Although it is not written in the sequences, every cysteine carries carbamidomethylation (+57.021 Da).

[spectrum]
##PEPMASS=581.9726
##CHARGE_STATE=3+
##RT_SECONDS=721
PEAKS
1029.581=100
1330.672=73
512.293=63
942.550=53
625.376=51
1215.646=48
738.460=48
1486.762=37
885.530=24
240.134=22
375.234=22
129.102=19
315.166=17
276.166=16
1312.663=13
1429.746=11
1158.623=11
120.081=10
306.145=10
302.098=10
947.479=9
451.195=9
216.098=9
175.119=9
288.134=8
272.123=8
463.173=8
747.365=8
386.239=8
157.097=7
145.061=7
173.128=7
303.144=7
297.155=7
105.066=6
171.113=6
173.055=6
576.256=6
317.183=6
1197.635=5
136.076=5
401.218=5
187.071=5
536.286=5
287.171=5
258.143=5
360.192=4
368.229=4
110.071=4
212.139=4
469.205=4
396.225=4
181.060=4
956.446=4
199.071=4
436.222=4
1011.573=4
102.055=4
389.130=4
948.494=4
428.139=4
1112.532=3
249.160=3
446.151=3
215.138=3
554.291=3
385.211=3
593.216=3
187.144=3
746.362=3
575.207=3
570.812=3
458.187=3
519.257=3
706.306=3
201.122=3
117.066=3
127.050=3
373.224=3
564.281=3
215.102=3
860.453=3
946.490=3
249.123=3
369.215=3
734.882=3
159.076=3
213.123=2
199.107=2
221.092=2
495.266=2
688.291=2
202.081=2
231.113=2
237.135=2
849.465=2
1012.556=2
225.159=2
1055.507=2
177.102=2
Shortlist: {"GSLGVDGESGFLLHVTR": "confident"}
Elemental formula: C76H122N22O25 | Calculated monoisotopic mass: 1742.8951 Da | Precursor mass error: +0.5 ppm | Matched intensity: 77% | Measured neutral mass: 1742.896 Da | Order not fixed by the main ion series: G1-S2
Identified fragments: imm(E) (102.055); imm(H) (110.071); a2 (117.066); imm(F) (120.081); b2-H2O (127.050); internal-GV-CO (129.102); b2 (145.061); internal-GV (157.097); internal-GE-CO (159.076); internal-LG (171.113); internal-DG (173.055); internal-SL-CO (173.128); y1 (175.119); internal-GE (187.071); internal-SL (201.122); internal-VD (215.102); internal-HV (237.135); b3-H2O (240.134); b3 (258.143); internal-GVD (272.123); y2 (276.166); a4 (287.171); b4-H2O (297.155); internal-DGE (302.098); b4 (315.166); y3 (375.234); internal-DGES (389.130); b5-H2O (396.225); y4-NH3 (495.266); y4 (512.293); y10-H2O^2 (570.812); y5 (625.376); y6 (738.460); y7 (885.530); y8 (942.550); y9-H2O (1011.573); y9-NH3 (1012.556); y9 (1029.581); y10 (1158.623); y11-H2O (1197.635); y11 (1215.646); y12-H2O (1312.663); y12 (1330.672); y13 (1429.746); y14 (1486.762)

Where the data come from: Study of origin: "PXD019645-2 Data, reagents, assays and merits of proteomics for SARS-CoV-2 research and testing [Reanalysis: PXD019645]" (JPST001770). The digest was prepared with trypsin. For these measurements the instrument was Orbitrap Fusion Lumos.